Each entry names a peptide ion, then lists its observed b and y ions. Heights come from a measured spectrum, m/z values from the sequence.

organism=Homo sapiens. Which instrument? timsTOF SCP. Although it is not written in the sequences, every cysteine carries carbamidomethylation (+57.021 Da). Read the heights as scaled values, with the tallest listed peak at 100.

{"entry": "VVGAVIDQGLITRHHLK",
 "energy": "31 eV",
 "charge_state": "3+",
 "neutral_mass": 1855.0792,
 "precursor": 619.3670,
 "mass": [327.203, 397.256, 659.373, 765.449, 829.478],
 "height": [44, 41, 100, 76, 75],
 "ann": ["b4", "y3", "y11^2", "y13^2", "y15^2"]}

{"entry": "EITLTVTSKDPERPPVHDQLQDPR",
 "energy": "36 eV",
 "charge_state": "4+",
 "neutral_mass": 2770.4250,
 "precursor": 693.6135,
 "mass": [243.134, 272.172, 457.266, 504.746, 554.281, 628.341, 756.400, 842.432, 871.427, 1007.509, 1008.486, 1058.032, 1088.583],
 "height": [81, 71, 48, 94, 54, 28, 71, 33, 31, 100, 95, 36, 54],
 "ann": ["b2", "y2", "b4", "y8^2", "y9^2", "y5", "y6", "y14^2", "y7", "y17^2", "y8", "y18^2", "b10"]}

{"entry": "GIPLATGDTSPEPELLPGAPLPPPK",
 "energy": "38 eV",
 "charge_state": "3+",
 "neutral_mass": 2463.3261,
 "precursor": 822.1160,
 "mass": [268.166, 341.218, 381.250, 437.263, 438.271, 452.287, 493.805, 553.334, 648.408, 776.443, 776.466, 873.519, 913.463, 986.603, 1139.558, 1236.611, 1365.653, 1478.737],
 "height": [18, 34, 20, 100, 32, 62, 39, 21, 31, 32, 28, 52, 31, 44, 36, 19, 23, 16],
 "ann": ["b3", "y3", "b4", "y9^2", "y4", "b5", "y10^2", "b6", "y6", "y15^2", "y8", "y9", "b10", "y10", "b12", "b13", "b14", "b15"]}

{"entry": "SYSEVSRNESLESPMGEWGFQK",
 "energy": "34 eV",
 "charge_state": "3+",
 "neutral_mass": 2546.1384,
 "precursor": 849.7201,
 "mass": [275.171, 338.135, 422.240, 467.177, 479.261, 540.253, 566.246, 583.769, 626.794, 648.290, 653.278, 665.341, 691.315, 734.831, 783.358, 794.383, 851.405, 982.445, 991.457, 1034.949, 1079.498, 1136.994, 1166.530, 1295.573, 1468.655],
 "height": [43, 52, 60, 61, 77, 72, 44, 82, 73, 43, 43, 43, 100, 15, 59, 37, 69, 21, 78, 80, 52, 71, 24, 13, 26],
 "ann": ["y2", "b3", "y3", "b4", "y4", "y9^2", "b5", "y10^2", "b11^2", "y11^2", "b6", "y5", "b12^2", "b13^2", "b14^2", "y6", "y7", "y8", "y17^2", "b18^2", "y9", "b20^2", "y10", "y11", "b13"]}

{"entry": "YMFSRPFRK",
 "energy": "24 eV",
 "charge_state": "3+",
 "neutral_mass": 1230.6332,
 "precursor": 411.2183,
 "mass": [295.111, 352.222, 395.738, 450.282, 469.272, 534.792, 547.335, 703.436],
 "height": [5, 2, 16, 1, 80, 100, 16, 4],
 "ann": ["b2", "y5^2", "y6^2", "y3", "y7^2", "y8^2", "y4", "y5"]}

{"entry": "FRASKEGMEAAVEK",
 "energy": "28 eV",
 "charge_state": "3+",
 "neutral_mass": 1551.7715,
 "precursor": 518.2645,
 "mass": [304.177, 360.195, 375.214, 388.706, 417.705, 446.261, 462.246, 517.298, 518.748, 554.266, 589.785, 589.790, 590.341, 639.319, 646.341, 719.383, 963.445],
 "height": [71, 100, 72, 63, 73, 90, 65, 46, 98, 85, 87, 87, 32, 41, 81, 41, 45],
 "ann": ["b2", "b6^2", "b3", "b7^2", "y8^2", "y4", "b4", "y5", "b9^2", "b10^2", "b11^2", "y11^2", "b5", "b12^2", "y6", "b6", "y9"]}

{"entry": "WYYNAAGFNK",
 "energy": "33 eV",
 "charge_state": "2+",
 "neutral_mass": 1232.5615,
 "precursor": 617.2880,
 "mass": [261.156, 350.150, 408.224, 465.246, 513.213, 536.283, 607.320, 698.293, 721.363, 769.330, 884.426, 973.420, 1047.489],
 "height": [13, 63, 31, 42, 21, 39, 99, 22, 49, 6, 100, 15, 71],
 "ann": ["y2", "b2", "y3", "y4", "b3", "y5", "y6", "b5", "y7", "b6", "y8", "b8", "y9"]}

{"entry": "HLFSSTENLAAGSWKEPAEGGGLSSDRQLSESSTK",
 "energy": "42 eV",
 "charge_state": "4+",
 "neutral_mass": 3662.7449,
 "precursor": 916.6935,
 "mass": [251.150, 485.251, 550.772, 572.283, 869.416, 916.416, 953.461, 1035.543, 1214.082, 1437.718],
 "height": [44, 63, 100, 46, 56, 49, 58, 42, 7, 39],
 "ann": ["b2", "b4", "b10^2", "b5", "y17^2", "b8", "y19^2", "y9", "b24^2", "y13"]}

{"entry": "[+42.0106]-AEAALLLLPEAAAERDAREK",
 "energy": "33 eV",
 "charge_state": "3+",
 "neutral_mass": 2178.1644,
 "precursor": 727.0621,
 "mass": [243.098, 314.135, 385.172, 487.754, 498.256, 503.294, 558.791, 611.340, 671.839, 724.424, 728.381, 784.923, 841.465, 898.007, 933.526, 969.044, 1045.538],
 "height": [35, 59, 100, 48, 50, 19, 35, 26, 61, 29, 81, 71, 54, 33, 28, 30, 24],
 "ann": ["b2", "b3", "b4", "y8^2", "b5", "y4", "y10^2", "b6", "y12^2", "b7", "y13^2", "y14^2", "y15^2", "y16^2", "y17^2", "y18^2", "y9"]}

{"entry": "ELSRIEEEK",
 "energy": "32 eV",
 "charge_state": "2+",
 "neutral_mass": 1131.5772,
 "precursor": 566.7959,
 "mass": [276.155, 330.166, 405.198, 486.267, 534.241, 599.351, 647.325, 728.394, 803.426, 857.436, 1003.542],
 "height": [45, 37, 26, 45, 34, 64, 30, 99, 28, 100, 25],
 "ann": ["y2", "b3", "y3", "b4", "y4", "b5", "y5", "b6", "y6", "b7", "y8"]}

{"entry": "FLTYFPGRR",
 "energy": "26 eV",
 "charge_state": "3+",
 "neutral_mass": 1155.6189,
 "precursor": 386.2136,
 "mass": [316.685, 398.217, 448.741, 485.294, 505.283, 632.363, 795.426],
 "height": [64, 59, 78, 63, 100, 59, 22],
 "ann": ["y5^2", "y6^2", "y7^2", "y4", "y8^2", "y5", "y6"]}